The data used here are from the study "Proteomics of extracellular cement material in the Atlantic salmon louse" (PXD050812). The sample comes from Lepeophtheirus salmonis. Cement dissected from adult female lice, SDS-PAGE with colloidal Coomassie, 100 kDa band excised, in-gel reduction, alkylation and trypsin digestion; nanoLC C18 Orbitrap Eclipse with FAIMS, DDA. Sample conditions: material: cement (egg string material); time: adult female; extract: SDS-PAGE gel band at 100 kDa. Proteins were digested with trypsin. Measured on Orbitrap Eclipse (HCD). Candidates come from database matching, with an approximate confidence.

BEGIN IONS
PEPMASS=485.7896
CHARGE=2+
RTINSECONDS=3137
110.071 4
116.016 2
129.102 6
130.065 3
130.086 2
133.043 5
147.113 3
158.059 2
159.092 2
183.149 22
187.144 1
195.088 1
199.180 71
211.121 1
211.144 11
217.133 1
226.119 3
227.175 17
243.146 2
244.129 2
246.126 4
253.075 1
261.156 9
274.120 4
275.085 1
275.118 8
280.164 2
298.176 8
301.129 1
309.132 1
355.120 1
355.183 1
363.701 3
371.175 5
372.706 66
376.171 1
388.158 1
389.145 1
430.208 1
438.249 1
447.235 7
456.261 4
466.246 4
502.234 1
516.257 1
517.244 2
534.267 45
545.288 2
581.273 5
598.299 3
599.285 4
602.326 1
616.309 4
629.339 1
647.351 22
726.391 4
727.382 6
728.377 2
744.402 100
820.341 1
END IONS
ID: IIPLSWNK (prob. 99%)
Modified residues: none
Elemental formula: C47H75N11O11
Explained intensity: 85%
Bonds covered: 6 of 7
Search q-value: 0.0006
Precursor neutral mass: 969.565 Da
Residues whose order the peaks leave open: none
Fragment assignments: 129.102 y1-H2O, 130.086 y1-NH3, 147.113 y1, 159.092 W immonium, 183.149 internal-IP-CO, 199.180 a2, 211.144 internal-IP, 227.175 b2, 243.146 y2-H2O, 244.129 y2-NH3, 246.126 internal-SW-CO, 261.156 y2, 274.120 internal-SW, 280.164 internal-PLS-H2O, 298.176 internal-PLS, 301.129 internal-WN, 363.701 y6-H2O^2, 372.706 y6^2, 430.208 y3-NH3, 447.235 y3, 516.257 y4-H2O, 517.244 y4-NH3, 534.267 y4, 598.299 internal-PLSWN, 629.339 y5-H2O, 647.351 y5, 726.391 y6-H2O, 727.382 y6-NH3, 744.402 y6